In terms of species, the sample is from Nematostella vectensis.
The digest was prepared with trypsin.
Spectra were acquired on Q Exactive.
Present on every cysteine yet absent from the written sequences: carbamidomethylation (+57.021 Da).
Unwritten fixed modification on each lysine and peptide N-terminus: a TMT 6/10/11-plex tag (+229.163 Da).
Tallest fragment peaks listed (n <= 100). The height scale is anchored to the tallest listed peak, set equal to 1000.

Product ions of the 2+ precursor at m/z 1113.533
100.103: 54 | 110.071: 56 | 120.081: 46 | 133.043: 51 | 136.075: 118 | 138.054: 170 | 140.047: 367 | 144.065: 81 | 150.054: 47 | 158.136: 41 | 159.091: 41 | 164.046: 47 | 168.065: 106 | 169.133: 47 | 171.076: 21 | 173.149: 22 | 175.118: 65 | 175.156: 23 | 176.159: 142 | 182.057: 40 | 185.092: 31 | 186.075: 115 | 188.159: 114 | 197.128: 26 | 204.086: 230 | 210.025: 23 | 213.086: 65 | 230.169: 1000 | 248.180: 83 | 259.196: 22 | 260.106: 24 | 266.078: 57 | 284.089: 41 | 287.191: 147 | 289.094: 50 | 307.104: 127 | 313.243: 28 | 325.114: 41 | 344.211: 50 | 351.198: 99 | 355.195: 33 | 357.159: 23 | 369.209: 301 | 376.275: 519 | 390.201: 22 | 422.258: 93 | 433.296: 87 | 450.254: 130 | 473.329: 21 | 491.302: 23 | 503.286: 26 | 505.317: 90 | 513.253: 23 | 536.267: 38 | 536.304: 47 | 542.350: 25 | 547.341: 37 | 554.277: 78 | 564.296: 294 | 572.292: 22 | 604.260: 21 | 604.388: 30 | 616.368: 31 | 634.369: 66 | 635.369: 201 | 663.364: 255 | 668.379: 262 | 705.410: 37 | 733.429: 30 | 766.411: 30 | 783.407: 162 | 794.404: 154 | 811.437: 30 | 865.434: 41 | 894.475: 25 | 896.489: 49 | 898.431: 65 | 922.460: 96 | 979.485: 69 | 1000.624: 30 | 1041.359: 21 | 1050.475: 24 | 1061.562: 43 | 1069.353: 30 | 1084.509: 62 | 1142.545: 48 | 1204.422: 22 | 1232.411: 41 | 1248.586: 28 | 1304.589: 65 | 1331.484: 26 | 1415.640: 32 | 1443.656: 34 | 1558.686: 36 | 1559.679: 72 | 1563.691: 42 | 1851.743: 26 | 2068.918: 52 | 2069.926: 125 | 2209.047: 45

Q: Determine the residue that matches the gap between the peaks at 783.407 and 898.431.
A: A difference of 115.024 is observed; it matches aspartate (D), residue mass 115.027.

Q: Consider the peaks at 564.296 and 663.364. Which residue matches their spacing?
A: The observed gap, 99.068, agrees with the residue mass of valine (V), 99.068.

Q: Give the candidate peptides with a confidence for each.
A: GYNVMQGYWDDYEK (near certain, 99%)

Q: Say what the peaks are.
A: 376.275 y1, 505.317 y2, 668.379 y3, 783.407 y4, 898.431 y5, 1084.509 y6, 1304.589 y8, 1563.691 y10, 287.191 b1, 450.254 b2, 564.296 b3, 663.364 b4, 794.404 b5, 922.460 b6, 979.485 b7, 1142.545 b8, 1443.656 b10, 1558.686 b11, 259.196 a1, 422.258 a2, 536.304 a3, 635.369 a4, 766.411 a5, 136.075 immonium Y, 159.091 immonium W, 230.169 tag ion

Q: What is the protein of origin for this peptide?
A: Medium-chain acyl-CoA ligase ACSF2, mitochondrial (NEMVEDRAFT_v1g237955, A7RFX5), residues 462 to 475.

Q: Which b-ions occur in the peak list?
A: b1, b2, b3, b4, b5, b6, b7, b8, b10 and b11.

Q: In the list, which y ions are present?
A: y1, y2, y3, y4, y5, y6, y8 and y10.

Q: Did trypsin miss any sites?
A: Zero missed sites.